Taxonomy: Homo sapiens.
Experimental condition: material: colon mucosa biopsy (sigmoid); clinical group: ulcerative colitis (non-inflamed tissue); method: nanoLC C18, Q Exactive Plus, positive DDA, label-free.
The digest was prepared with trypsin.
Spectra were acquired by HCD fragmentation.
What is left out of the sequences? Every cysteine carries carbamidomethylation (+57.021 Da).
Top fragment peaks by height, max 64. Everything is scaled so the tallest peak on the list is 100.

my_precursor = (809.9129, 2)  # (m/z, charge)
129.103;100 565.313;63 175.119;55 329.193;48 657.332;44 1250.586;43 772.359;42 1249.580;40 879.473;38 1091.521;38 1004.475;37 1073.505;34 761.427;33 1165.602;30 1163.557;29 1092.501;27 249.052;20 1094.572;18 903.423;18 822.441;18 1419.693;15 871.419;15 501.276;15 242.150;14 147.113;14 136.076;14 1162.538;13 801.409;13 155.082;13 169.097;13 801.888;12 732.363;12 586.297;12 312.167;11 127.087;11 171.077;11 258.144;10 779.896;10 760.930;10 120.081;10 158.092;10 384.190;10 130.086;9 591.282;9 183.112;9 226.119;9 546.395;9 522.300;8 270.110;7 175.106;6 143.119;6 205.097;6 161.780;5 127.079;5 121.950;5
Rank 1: KAGLSAGYVDAGAEPGR
Reliability: firm, 99%
Modifications: none
Formula: C69H111N21O24
Calculated monoisotopic mass: 1617.8111 Da
Organism: Homo sapiens
Stretches of unproven order: K1-A2, G3-L4, G7-Y8, G12-E14, P15-G16
Fragment matches: 175.119 is y1 | 329.193 is y3 | 586.297 is y6 | 657.332 is y7 | 772.359 is y8 | 871.419 is y9 | 1091.521 is y11 | 1162.538 is y12 | 1249.580 is y13 | 1419.693 is y15 | 158.092 is y1-NH3 | 312.167 is y3-NH3 | 183.112 is b2-NH3 | 801.409 is prec-NH3²⁺ | 242.150 is int. AGL | 258.144 is int. GLS | 136.076 is immonium Y | 1250.586 is y13 M+1